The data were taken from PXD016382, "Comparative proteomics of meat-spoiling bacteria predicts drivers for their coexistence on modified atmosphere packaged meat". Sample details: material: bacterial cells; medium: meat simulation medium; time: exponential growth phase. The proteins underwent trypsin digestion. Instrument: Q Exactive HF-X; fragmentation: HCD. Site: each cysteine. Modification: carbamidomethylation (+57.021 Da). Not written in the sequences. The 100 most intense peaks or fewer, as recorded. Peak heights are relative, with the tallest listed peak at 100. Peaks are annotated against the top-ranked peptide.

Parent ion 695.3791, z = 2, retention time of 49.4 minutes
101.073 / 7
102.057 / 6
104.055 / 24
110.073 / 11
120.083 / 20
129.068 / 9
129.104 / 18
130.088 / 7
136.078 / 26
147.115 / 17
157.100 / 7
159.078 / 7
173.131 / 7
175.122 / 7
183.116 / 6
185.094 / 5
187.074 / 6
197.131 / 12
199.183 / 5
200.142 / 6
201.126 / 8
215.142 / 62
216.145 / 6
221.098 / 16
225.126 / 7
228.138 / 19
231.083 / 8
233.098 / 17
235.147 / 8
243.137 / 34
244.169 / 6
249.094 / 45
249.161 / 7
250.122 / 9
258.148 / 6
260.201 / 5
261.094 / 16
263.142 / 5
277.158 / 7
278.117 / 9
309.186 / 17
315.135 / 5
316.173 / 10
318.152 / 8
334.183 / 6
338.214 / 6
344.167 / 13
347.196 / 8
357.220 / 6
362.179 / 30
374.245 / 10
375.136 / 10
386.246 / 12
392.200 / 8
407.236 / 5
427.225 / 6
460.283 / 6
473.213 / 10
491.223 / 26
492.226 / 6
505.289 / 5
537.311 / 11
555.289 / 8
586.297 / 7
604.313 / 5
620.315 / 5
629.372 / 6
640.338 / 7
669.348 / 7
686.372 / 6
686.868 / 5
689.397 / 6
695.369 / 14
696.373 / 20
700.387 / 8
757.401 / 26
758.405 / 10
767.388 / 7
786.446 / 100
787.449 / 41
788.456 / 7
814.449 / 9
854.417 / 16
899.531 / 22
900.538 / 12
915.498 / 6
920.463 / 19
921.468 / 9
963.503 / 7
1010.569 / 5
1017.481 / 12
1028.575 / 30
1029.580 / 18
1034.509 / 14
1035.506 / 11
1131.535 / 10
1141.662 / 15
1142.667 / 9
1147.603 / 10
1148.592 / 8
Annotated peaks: 147.12 -> y1 +K | 347.20 -> y3 +AE | 460.28 -> y4 +L | 689.40 -> y7 +GTA | 786.45 -> y8 +P | 899.53 -> y9 +L | 1028.58 -> y10 +E | 1141.66 -> y11 +I | 249.09 -> b2 +M(+15.99)T | 362.18 -> b3 +I | 491.22 -> b4 +E | 604.31 -> b5 +L | 129.10 -> y1-18 | 130.09 -> y1-17 | 258.15 -> y2-18 | 1010.57 -> y10-18 | 185.09 -> b2-64 | 231.08 -> b2-18 | 344.17 -> b3-18 | 427.23 -> b4-64 | 473.21 -> b4-18 | 586.30 -> b5-18 | 221.10 -> a2 | 334.18 -> a3 | 686.37 -> prec-18^2 | 357.22 -> internal TALA | 102.06 -> Imm-E | 104.06 -> Imm-M | 492.23 -> b4 13C | 686.87 -> prec-18^2 13C | 787.45 -> y8 13C | 788.46 -> y8 13C2 | 900.54 -> y9 13C | 1029.58 -> y10 13C | 1142.67 -> y11 13C
Best candidate: M(+15.99)TIELPGTALAEK 0.99
Modifications: oxidation on M1; Calculated mass: 1388.7221 Da; Mass error: +15.5 ppm; Intensity explained: 44%; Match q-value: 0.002; Taxon: Carnobacterium divergens; Measured neutral mass: 1388.744 Da
Probable second peptide in the scan: MENYSFDINMK/2 at m/z 696.31, with 261.09 -> b2 | 375.14 -> b3 | 392.20 -> y3 | 505.29 -> y4 | 620.32 -> y5 | 767.39 -> y6 | 854.42 -> y7 | 1017.48 -> y8 | 1131.54 -> y9